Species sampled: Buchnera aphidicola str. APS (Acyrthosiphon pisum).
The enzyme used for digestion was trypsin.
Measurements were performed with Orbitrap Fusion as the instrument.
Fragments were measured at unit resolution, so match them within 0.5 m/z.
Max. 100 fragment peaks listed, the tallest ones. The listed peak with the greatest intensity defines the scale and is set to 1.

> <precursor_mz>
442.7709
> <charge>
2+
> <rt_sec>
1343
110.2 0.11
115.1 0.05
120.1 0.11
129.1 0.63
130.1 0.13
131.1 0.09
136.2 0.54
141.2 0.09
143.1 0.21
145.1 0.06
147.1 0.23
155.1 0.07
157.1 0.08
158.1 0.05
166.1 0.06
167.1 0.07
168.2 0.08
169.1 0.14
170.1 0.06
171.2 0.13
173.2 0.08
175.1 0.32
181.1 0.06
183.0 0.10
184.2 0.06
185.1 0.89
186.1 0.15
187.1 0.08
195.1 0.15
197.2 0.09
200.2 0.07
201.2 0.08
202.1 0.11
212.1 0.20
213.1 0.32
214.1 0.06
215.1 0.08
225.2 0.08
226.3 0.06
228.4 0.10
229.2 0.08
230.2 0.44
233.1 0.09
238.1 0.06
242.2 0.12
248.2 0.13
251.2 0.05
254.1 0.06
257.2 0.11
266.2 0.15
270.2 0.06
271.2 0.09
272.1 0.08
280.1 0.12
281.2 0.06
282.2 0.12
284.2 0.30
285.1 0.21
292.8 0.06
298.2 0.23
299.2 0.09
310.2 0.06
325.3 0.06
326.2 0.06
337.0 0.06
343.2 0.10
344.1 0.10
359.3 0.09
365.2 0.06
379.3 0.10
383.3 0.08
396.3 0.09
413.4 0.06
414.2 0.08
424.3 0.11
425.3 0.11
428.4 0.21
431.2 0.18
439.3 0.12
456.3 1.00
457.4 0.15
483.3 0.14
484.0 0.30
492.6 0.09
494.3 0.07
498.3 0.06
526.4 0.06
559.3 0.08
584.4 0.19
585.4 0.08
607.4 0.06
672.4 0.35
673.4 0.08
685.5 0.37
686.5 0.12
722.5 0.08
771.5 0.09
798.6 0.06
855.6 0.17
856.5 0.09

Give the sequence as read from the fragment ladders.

The precursor is at m/z 442.7709, its charge is 2+, and its neutral mass is 883.527 Da.

y ladder as read from the C-terminus, with water plus a proton (19.018) as the base:
y1 147.1: +128.1 = K/Q
y2 284.2: +137.1 = H
y3 431.2: +147.0 = F
y4 559.3: +128.1 = K/Q
y5 672.4: +113.1 = L/I
y6 771.5: +99.1 = V
From the last y ion to the whole peptide (MH+): 113.0 = L/I

b fragments, read from the N-terminus, starting with one proton (1.007):
b2 213.1: +212.1 = a gap (could be D + P, or L/I + V, in either order)
b3 326.2: +113.1 = L/I

We match the spectrum to LVLQFHK, calculated mass 883.528 Da. The steps do not tell L from I or K from Q, so the letters chosen there are not shown by the ladders.

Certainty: 99%
Peaks accounted for:
  185.1 a2
  129.1 y1-18
  672.4 y5
  213.1 b2
  284.2 y2
  147.1 y1
  298.2 a3
  431.2 y3
  195.1 b2-18
  266.2 y2-18
  280.1 y4^2+
  120.1 imm. F
  110.2 imm. H
  771.5 y6
  673.4 y5 M+1
  559.3 y4
  414.2 y3-17
  326.2 b3